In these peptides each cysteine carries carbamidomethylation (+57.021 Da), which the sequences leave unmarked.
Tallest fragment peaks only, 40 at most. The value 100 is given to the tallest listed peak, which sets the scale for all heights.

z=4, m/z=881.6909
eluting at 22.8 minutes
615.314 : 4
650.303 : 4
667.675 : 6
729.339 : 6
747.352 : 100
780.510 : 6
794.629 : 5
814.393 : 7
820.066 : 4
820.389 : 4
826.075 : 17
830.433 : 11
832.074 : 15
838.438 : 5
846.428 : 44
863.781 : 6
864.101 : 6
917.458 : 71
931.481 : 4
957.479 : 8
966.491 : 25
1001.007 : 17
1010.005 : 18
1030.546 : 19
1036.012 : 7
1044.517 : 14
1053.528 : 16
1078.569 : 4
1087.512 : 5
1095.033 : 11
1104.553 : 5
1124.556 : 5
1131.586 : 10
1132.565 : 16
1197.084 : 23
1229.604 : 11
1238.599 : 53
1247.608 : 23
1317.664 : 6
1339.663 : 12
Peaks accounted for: 650.303 is y6 | 747.352 is y7 | 846.428 is y8 | 917.458 is y9 | 1030.546 is y10 | 1131.586 is y11 | 1317.664 is y13 | 830.433 is b14²⁺ | 966.491 is b18²⁺ | 1010.005 is b19²⁺ | 1053.528 is b20²⁺ | 1132.565 is b22²⁺ | 1197.084 is b23²⁺ | 1247.608 is b24²⁺ | 832.074 is b24³⁺ | 1339.663 is b26²⁺ | 729.339 is y7-H2O | 957.479 is b18-H2O²⁺ | 1001.007 is b19-H2O²⁺ | 1044.517 is b20-H2O²⁺ | 1095.033 is b21-H2O²⁺ | 1238.599 is b24-H2O²⁺
Best hit: EWKPKPVVNHNTTQGSGASSTGETLAVPTEASDK
Confidence in the match: fairly confident
Theoretical neutral mass: 3522.7227 Da
Share of listed intensity explained: 82%
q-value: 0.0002
Observed mass: 3522.734 Da

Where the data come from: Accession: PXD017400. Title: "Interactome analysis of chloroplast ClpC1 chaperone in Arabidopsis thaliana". The analysed material came from Arabidopsis thaliana. Protein cleavage by trypsin. MS/MS acquired on Q Exactive.